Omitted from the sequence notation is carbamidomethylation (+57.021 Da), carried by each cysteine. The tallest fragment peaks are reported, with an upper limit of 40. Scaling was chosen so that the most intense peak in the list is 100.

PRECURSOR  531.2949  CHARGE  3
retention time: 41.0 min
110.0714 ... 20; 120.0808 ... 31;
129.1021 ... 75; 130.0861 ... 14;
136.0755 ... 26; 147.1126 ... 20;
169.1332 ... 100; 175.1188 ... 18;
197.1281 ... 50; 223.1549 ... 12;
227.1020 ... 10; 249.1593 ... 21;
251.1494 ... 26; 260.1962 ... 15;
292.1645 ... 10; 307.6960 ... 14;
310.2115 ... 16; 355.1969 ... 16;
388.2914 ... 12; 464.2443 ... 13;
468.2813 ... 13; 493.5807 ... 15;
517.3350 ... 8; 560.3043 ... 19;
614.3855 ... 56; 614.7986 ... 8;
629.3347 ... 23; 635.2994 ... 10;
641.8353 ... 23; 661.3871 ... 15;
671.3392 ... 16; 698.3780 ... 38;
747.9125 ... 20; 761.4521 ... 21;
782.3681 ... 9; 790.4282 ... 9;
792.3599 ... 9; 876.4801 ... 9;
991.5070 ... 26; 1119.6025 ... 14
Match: PVLYKDDFPEKLK (confidence 0.99)
Formula: C76H118N16O21; Calculated mass: 1590.8657 Da; Precursor error: -1.8 ppm; Bonds covered: 12 of 12; Protein: Exostosin-2 (EXT2, Q93063); Organism: Homo sapiens
Fragment ions: 120.0808 is immonium F, 129.1021 is y1-H2O, 130.0861 is y1-NH3, 136.0755 is immonium Y, 147.1126 is y1, 169.1332 is a2, 197.1281 is b2, 227.1020 is int(PE), 260.1962 is y2, 292.1645 is int(YK), 307.6960 is y5(2+), 310.2115 is b3, 355.1969 is int(PEK), 388.2914 is y3, 468.2813 is int(PEKL), 517.3350 is y4, 560.3043 is y9(2+), 614.3855 is y5, 641.8353 is y10(2+), 698.3780 is y11(2+), 747.9125 is y12(2+), 761.4521 is y6, 876.4801 is y7, 991.5070 is y8, 1119.6025 is y9

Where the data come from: Sample source (organism): Homo sapiens. Fragmentation was carried out by HCD.